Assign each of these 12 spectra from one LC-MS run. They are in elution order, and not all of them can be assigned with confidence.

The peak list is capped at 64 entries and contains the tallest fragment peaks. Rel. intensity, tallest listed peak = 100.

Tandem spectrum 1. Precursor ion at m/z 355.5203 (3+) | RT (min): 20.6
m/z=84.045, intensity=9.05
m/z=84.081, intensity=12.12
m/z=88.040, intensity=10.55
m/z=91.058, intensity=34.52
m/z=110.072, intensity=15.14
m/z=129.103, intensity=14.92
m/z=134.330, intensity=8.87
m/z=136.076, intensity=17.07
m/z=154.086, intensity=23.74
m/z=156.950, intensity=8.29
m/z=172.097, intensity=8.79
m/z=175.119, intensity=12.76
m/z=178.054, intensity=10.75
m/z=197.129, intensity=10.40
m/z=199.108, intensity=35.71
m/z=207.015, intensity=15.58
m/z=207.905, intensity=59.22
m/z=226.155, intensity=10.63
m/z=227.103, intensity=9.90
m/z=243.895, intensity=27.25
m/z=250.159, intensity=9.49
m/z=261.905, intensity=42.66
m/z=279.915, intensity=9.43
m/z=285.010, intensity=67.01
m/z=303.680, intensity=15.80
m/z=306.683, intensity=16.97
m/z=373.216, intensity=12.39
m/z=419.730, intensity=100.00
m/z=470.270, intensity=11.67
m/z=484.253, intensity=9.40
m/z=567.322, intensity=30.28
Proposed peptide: PEPESRPPR (98%)
Matched peaks: {"y1": 175.119, "y5²⁺": 306.683, "y7²⁺": 419.730, "y8²⁺": 484.253, "b2": 227.103, "a2": 199.108, "imm(E-H2O)": 84.045}

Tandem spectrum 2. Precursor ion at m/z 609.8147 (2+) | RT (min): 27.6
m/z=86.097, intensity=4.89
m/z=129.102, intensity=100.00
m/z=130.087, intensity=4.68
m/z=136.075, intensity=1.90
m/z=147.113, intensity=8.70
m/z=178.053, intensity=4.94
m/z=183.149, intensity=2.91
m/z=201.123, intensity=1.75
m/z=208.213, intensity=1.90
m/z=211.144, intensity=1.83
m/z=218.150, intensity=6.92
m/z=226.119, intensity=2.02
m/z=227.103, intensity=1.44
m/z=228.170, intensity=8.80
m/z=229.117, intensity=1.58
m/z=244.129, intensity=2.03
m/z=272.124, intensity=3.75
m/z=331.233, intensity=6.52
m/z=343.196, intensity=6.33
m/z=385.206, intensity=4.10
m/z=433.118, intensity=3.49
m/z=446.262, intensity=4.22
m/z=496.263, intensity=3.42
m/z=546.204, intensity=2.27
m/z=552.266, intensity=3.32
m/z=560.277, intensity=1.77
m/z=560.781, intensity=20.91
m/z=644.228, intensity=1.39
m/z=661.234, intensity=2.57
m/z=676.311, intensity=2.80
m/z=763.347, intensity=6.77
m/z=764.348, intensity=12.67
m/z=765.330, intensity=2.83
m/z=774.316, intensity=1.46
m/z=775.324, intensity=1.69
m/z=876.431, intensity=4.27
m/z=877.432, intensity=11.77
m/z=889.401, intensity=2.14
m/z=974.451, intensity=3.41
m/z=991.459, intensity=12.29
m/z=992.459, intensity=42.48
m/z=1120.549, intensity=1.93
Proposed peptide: VKDLSDDDLAK (99%)
Matched peaks: {"y1": 147.113, "y2": 218.150, "y3": 331.233, "y4": 446.262, "y6": 676.311, "y7": 763.347, "y8": 876.431, "y9": 991.459, "y10²⁺": 560.277, "b2": 228.170, "b3": 343.196, "y1-H2O": 129.102, "y1-NH3": 130.087, "y2-NH3": 201.123, "b2-NH3": 211.144, "internal SDDD": 433.118, "imm(L/I)": 86.097}

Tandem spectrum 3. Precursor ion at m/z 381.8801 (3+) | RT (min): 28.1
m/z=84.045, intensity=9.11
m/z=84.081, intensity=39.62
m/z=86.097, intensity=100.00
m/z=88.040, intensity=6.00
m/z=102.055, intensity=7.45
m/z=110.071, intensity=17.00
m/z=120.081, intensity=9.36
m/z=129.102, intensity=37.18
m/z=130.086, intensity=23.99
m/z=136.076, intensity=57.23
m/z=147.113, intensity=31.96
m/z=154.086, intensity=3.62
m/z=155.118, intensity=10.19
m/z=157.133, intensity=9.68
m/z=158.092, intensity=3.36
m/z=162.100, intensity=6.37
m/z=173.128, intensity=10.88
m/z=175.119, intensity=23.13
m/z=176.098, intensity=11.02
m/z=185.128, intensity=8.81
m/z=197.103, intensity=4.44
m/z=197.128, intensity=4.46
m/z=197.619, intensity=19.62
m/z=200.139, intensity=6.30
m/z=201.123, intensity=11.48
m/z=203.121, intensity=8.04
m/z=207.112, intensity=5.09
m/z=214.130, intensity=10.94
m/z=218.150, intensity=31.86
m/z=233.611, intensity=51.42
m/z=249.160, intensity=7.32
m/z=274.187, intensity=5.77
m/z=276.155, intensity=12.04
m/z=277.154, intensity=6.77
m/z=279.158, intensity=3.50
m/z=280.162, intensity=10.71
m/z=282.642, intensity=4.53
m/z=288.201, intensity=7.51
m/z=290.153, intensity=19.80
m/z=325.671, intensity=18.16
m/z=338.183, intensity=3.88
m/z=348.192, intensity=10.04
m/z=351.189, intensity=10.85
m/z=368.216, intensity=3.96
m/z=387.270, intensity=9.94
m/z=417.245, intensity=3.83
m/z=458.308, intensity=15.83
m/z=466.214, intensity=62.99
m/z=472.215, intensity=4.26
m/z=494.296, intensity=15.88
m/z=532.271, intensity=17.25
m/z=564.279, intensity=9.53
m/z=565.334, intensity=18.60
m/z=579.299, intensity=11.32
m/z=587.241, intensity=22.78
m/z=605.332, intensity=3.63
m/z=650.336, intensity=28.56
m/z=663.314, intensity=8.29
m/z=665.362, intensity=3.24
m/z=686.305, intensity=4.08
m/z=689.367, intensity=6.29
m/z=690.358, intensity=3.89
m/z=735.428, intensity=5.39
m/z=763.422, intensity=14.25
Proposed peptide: GRHDLALYAK (99%)
Matched peaks: {"y1": 147.113, "y2": 218.150, "y4": 494.296, "y5": 565.334, "b2": 214.130, "b3": 351.189, "b3²⁺": 176.098, "b4": 466.214, "b4²⁺": 233.611, "b5": 579.299, "b5²⁺": 290.153, "b6": 650.336, "b6²⁺": 325.671, "b7": 763.422, "y1-H2O": 129.102, "y1-NH3": 130.086, "y2-H2O": 200.139, "y2-NH3": 201.123, "b2-NH3": 197.103, "a7": 735.428, "internal LA-CO": 157.133, "internal LA": 185.128, "internal LY-CO": 249.160, "internal LY": 277.154, "internal ALY": 348.192, "imm(K-NH3)": 84.081, "imm(L/I)": 86.097, "imm(D)": 88.040, "imm(H)": 110.071, "imm(Y)": 136.076}

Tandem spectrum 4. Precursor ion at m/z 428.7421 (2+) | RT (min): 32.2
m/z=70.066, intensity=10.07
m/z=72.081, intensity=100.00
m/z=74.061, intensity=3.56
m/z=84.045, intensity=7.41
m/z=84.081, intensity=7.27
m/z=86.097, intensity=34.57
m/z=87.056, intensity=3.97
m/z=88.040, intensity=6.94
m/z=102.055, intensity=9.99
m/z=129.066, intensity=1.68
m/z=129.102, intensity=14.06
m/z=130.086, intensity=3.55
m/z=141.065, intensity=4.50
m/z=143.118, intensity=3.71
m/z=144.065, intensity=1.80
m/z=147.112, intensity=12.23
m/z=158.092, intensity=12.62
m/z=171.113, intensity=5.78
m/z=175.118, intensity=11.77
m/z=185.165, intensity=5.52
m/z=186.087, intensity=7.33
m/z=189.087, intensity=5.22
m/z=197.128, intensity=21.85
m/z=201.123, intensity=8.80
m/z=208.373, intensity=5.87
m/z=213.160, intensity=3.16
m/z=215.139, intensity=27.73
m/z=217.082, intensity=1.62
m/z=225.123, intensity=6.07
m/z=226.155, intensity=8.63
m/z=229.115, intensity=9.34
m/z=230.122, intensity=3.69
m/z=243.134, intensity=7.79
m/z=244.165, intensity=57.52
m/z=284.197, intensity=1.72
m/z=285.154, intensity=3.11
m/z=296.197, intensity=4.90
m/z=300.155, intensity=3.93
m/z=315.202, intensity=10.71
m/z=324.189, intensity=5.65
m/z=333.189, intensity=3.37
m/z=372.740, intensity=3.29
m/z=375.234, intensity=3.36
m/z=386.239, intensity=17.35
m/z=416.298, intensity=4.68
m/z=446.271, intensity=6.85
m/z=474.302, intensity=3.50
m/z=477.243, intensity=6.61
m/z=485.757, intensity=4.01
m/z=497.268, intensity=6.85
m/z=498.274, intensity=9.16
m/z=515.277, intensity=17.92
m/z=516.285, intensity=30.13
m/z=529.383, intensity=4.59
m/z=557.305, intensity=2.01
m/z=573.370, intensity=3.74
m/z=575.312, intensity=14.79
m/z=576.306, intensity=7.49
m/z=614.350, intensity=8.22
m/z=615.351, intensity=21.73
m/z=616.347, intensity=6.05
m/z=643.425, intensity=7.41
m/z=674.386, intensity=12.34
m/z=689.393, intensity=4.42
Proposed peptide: ELVEAAPK (99%)
Matched peaks: {"y1": 147.112, "y2": 244.165, "y3": 315.202, "y4": 386.239, "y5": 515.277, "y6": 614.350, "b2": 243.134, "y1-H2O": 129.102, "y1-NH3": 130.086, "y2-H2O": 226.155, "y5-H2O": 497.268, "b2-H2O": 225.123, "b3-H2O": 324.189, "a1": 102.055, "a2": 215.139, "internal LV-CO": 185.165, "internal LV": 213.160, "internal VEA": 300.155, "imm(P)": 70.066, "imm(V)": 72.081, "imm(E-H2O)": 84.045, "imm(K-NH3)": 84.081, "imm(L/I)": 86.097}

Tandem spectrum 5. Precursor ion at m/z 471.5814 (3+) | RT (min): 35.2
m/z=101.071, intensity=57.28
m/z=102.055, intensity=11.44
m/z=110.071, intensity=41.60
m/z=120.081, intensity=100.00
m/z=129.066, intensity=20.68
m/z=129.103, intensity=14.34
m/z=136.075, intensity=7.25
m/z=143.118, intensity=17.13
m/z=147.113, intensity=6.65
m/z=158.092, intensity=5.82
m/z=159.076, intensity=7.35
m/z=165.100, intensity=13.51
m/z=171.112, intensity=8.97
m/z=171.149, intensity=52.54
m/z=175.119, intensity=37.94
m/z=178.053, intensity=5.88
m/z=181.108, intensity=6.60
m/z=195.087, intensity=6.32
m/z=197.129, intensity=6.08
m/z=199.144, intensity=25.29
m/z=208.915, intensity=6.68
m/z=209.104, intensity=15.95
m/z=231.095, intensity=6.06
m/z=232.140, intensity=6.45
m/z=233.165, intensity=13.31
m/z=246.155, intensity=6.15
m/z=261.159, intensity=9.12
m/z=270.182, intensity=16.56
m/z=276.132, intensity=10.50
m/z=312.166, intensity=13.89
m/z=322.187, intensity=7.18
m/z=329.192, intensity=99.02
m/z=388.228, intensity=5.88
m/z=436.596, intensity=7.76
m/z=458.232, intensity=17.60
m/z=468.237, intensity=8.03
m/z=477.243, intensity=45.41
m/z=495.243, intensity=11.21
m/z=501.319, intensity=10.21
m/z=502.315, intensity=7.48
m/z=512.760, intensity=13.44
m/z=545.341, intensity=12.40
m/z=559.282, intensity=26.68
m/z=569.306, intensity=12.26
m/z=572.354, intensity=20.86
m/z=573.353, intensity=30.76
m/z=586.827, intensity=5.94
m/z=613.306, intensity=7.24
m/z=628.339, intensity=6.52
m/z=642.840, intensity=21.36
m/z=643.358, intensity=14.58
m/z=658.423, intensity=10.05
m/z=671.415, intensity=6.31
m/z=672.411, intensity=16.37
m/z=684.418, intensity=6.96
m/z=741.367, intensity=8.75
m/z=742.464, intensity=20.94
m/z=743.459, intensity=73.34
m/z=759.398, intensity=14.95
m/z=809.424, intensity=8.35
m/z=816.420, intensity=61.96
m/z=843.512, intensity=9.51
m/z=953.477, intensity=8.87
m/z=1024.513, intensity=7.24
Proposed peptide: GAFLAHGSLTEPGR (99%)
Matched peaks: {"y1": 175.119, "y2": 232.140, "y3": 329.192, "y3²⁺": 165.100, "y4": 458.232, "y5": 559.282, "y7": 759.398, "y8": 816.420, "y9": 953.477, "y9²⁺": 477.243, "y10": 1024.513, "y10²⁺": 512.760, "y11²⁺": 569.306, "y12²⁺": 642.840, "b2": 129.066, "b3": 276.132, "b8": 741.367, "y1-NH3": 158.092, "y3-NH3": 312.166, "y9-H2O²⁺": 468.237, "a2": 101.071, "internal AH-CO": 181.108, "internal HG": 195.087, "internal AH": 209.104, "internal TE": 231.095, "internal FL-CO": 233.165, "internal FL": 261.159, "internal LAH": 322.187, "imm(E)": 102.055, "imm(H)": 110.071, "imm(F)": 120.081}

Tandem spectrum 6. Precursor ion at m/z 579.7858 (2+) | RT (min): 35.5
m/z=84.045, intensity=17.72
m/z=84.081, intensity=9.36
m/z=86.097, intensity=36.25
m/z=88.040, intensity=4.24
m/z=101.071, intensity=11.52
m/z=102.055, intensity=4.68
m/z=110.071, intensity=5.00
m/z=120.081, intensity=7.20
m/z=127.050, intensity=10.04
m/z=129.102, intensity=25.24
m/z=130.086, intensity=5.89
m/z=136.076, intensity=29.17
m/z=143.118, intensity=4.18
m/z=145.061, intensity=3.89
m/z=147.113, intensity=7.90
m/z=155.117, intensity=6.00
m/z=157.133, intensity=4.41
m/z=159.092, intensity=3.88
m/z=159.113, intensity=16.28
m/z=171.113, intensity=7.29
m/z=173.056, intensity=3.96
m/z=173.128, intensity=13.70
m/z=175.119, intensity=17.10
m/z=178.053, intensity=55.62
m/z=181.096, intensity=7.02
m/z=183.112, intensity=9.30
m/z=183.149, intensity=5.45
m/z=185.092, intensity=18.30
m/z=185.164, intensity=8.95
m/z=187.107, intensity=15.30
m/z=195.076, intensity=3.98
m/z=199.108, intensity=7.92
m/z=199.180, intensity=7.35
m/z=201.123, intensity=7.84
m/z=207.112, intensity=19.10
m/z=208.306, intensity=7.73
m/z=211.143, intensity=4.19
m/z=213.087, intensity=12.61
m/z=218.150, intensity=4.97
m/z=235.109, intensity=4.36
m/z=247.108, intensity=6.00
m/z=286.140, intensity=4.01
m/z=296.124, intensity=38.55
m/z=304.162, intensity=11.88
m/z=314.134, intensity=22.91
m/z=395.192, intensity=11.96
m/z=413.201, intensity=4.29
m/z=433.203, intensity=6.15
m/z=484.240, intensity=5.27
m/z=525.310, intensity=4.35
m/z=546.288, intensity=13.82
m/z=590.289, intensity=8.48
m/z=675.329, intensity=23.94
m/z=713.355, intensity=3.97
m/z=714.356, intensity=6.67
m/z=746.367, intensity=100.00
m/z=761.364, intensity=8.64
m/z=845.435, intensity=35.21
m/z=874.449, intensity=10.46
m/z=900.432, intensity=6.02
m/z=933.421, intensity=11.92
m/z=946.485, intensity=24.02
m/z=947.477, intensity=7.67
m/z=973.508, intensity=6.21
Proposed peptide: DPTVAELEER (99%)
Matched peaks: {"y1": 175.119, "y2": 304.162, "y3": 433.203, "y4": 546.288, "y5": 675.329, "y6": 746.367, "y7": 845.435, "y8": 946.485, "b2": 213.087, "b3": 314.134, "b4": 413.201, "b5": 484.240, "b2-H2O": 195.076, "b3-H2O": 296.124, "b4-H2O": 395.192, "a1": 88.040, "a2": 185.092, "a3": 286.140, "internal VA-CO": 143.118, "internal VA": 171.113, "internal TV-CO": 173.128, "internal PT-H2O": 181.096, "internal TV-H2O": 183.112, "internal PT": 199.108, "internal TV": 201.123, "imm(E-H2O)": 84.045, "imm(L/I)": 86.097, "imm(E)": 102.055}

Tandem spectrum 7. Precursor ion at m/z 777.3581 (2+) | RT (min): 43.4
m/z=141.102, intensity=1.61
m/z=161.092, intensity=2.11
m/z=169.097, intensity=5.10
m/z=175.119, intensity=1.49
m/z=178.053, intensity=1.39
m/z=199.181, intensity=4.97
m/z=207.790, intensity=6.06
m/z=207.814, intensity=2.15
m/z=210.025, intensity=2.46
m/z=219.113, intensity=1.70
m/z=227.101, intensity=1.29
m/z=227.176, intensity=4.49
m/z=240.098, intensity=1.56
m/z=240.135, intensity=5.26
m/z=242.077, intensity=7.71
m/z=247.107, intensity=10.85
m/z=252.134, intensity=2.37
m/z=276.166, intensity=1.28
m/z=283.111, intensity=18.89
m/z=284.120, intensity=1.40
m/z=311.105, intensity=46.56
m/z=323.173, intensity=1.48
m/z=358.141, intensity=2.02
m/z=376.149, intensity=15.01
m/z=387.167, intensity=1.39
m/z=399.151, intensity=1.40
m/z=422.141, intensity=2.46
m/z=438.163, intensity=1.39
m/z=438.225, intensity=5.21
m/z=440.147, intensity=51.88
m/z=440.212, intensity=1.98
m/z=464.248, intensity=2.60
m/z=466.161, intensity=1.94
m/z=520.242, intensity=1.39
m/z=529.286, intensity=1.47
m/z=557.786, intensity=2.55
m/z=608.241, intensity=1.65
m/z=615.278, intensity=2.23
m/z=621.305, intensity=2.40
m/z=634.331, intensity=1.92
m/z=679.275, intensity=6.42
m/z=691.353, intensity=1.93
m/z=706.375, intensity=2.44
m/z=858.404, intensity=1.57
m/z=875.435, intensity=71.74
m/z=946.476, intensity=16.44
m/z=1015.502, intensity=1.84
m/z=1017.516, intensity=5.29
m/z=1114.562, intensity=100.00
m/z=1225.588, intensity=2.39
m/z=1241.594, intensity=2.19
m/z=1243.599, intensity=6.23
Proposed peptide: M[+15.9949]YEPAAPSGPFNTR (99%)
Matched peaks: {"y1": 175.119, "y2": 276.166, "y5": 634.331, "y6": 691.353, "y8": 875.435, "y8²⁺": 438.225, "y9": 946.476, "y10": 1017.516, "y11": 1114.562, "y11²⁺": 557.786, "y12": 1243.599, "b2": 311.105, "b3": 440.147, "b5": 608.241, "b6": 679.275, "y8-NH3": 858.404, "y12-H2O": 1225.588, "b2-CH4SO": 247.107, "b3-CH4SO": 376.149, "b3-H2O": 422.141, "b6-CH4SO": 615.278, "a2": 283.111, "internal PA-CO": 141.102, "internal PA": 169.097, "internal EP": 227.101, "internal PAA": 240.135}

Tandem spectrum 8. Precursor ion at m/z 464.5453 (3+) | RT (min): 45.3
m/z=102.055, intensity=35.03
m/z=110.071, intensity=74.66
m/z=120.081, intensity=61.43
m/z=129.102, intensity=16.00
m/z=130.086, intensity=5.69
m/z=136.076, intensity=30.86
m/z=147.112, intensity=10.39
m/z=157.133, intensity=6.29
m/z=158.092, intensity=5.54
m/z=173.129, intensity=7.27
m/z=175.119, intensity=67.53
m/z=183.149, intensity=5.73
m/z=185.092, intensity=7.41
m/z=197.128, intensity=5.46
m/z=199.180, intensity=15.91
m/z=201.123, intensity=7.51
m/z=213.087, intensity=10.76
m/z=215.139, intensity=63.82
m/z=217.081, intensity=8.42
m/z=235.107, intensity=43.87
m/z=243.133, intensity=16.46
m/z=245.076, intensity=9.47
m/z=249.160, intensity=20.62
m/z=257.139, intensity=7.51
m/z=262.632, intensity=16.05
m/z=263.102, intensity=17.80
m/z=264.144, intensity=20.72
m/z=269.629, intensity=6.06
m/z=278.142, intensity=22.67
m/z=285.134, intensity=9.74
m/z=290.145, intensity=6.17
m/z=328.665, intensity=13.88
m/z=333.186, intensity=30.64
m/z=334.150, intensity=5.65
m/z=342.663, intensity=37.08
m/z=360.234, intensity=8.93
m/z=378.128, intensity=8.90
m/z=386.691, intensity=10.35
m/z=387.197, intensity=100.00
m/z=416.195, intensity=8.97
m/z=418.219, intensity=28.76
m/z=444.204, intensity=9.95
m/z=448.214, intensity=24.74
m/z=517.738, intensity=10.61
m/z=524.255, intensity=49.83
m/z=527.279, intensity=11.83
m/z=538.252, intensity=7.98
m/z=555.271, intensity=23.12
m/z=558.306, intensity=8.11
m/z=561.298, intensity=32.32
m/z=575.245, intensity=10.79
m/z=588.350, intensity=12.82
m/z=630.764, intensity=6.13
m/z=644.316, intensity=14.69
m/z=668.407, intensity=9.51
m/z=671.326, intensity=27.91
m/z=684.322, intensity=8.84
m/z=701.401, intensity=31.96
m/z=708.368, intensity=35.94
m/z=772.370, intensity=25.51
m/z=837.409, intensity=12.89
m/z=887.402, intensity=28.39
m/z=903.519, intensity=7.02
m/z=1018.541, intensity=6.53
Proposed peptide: LEDFDTFHPDR (99%)
Matched peaks: {"y1": 175.119, "y2": 290.145, "y3": 387.197, "y4": 524.255, "y4²⁺": 262.632, "y5": 671.326, "y6": 772.370, "y6²⁺": 386.691, "y7": 887.402, "y7²⁺": 444.204, "y8²⁺": 517.738, "y9²⁺": 575.245, "b2": 243.133, "y1-NH3": 158.092, "y10-H2O²⁺": 630.764, "a2": 215.139, "internal PD-CO": 185.092, "internal PD": 213.087, "internal DT": 217.081, "internal DF-CO": 235.107, "internal ED": 245.076, "internal FH-CO": 257.139, "internal DF": 263.102, "internal FH": 285.134, "internal DFD": 378.128, "imm(E)": 102.055, "imm(H)": 110.071, "imm(F)": 120.081}
Probable co-eluting peptide: RFNHEFLDSAR (3+), giving y3 333.186, b3 418.219, y4 448.214, y5 561.298, b5 684.322, y6 708.368, y7 837.409

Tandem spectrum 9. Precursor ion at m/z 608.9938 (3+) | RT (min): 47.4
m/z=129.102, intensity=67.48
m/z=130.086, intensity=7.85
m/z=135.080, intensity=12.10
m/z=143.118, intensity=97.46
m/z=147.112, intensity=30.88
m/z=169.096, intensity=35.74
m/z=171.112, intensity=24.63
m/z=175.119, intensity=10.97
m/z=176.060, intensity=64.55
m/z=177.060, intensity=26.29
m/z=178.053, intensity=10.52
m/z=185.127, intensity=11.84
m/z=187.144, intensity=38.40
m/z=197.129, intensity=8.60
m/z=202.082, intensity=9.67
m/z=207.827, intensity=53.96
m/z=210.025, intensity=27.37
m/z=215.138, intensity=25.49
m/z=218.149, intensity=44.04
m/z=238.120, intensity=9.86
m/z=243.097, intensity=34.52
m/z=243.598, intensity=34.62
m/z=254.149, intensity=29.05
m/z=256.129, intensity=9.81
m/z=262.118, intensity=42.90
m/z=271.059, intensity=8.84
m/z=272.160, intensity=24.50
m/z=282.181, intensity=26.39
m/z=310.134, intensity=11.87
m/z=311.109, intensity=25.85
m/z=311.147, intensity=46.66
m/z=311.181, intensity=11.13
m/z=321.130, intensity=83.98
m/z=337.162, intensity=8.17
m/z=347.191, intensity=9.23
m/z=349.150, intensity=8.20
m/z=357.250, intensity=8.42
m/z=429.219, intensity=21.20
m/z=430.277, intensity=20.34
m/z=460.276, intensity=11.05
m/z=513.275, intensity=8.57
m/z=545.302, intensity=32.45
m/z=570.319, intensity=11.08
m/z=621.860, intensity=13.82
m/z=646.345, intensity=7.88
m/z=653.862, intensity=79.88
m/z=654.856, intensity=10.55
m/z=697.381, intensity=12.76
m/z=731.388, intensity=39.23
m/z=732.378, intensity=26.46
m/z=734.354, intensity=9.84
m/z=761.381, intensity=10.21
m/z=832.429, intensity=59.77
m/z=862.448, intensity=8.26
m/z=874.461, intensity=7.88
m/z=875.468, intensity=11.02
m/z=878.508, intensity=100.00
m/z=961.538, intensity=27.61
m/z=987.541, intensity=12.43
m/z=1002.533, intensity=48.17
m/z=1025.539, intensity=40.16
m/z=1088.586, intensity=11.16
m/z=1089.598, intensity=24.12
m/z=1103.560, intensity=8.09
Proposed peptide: GLFNSPAIM[+15.9949]PAHILEAK (99%)
Matched peaks: {"y1": 147.112, "y2": 218.149, "y3": 347.191, "y4": 460.276, "y8": 878.508, "y9": 1025.539, "y9²⁺": 513.275, "y12²⁺": 653.862, "y13²⁺": 697.381, "b2": 171.112, "y1-H2O": 129.102, "y1-NH3": 130.086, "y9-CH4SO": 961.538, "y12-CH4SO²⁺": 621.860, "y16-H2O²⁺": 875.468, "a2": 143.118, "internal SPA-H2O": 238.120, "internal SPA": 256.129, "internal PAI": 282.181, "internal FNS": 349.150}

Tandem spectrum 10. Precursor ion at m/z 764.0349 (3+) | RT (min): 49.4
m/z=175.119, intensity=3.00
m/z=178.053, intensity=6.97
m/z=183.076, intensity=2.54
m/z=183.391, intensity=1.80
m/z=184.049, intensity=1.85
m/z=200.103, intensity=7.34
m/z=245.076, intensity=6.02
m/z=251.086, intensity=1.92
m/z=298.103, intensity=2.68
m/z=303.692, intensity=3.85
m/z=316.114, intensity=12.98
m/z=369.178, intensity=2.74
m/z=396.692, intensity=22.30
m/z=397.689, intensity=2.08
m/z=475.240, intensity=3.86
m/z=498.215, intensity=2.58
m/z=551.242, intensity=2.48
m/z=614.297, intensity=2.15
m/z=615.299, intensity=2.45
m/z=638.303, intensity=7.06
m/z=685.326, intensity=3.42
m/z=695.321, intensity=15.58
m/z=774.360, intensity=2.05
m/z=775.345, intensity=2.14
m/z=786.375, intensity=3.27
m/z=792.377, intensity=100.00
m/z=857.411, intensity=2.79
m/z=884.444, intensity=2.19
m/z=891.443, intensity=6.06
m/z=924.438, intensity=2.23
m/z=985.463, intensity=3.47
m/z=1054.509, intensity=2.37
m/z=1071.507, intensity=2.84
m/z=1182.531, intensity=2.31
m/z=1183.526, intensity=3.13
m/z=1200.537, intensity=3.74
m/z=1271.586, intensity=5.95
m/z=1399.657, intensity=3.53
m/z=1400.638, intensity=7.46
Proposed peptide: EDAVTASHLFEAQVPGYGGWR (99%)
Matched peaks: {"y1": 175.119, "y4": 475.240, "y5": 638.303, "y6": 695.321, "y7": 792.377, "y7²⁺": 396.692, "y8": 891.443, "b2": 245.076, "b3": 316.114, "b9": 924.438, "b10": 1071.507, "b11": 1200.537, "b12": 1271.586, "b13": 1399.657, "y7-NH3": 775.345, "b3-H2O": 298.103, "b5-H2O": 498.215, "b11-H2O": 1182.531, "internal AQ": 200.103, "b11-H2O isotope": 1183.526}

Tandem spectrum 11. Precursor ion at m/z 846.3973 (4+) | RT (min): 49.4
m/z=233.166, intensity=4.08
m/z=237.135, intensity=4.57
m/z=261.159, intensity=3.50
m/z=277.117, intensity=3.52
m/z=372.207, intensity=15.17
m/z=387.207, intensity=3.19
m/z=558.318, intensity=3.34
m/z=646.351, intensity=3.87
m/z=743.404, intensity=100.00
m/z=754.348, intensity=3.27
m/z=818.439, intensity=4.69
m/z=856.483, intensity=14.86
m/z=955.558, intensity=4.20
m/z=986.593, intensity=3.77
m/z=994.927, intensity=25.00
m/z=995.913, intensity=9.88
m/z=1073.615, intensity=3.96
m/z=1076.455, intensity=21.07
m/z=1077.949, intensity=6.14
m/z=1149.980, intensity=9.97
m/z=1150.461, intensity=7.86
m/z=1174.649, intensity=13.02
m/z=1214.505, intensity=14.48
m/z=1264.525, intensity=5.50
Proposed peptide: HVQSSGGTFNGSTHPDYTDYFEVLPSAALER (90%)
Matched peaks: {"y6": 646.351, "y7": 743.404, "y7²⁺": 372.207, "y8": 856.483, "y9": 955.558, "b2": 237.135, "b8": 754.348, "b19²⁺": 994.927, "b20²⁺": 1076.455, "b21²⁺": 1149.980, "b22²⁺": 1214.505, "internal FE": 277.117}

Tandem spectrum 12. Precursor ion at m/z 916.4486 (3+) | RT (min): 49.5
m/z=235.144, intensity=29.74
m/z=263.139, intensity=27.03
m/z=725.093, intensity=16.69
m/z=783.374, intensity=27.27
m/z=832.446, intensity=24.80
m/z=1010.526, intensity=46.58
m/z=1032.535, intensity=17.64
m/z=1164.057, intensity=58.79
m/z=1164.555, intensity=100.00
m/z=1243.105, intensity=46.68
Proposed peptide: VYGTPEEHDRLFGVDAESLADSIAR (60%) or other (40%)
Matched peaks: {"y8": 832.446, "y10": 1032.535, "y21²⁺": 1164.057, "y23²⁺": 1243.105, "b2": 263.139, "a2": 235.144, "y21²⁺ isotope": 1164.555}

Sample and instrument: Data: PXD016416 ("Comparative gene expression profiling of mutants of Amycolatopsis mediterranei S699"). Sample origin: Amycolatopsis mediterranei S699. Experimental condition: material: cells. The protein sample was treated with trypsin for digestion. Source instrument: Q Exactive.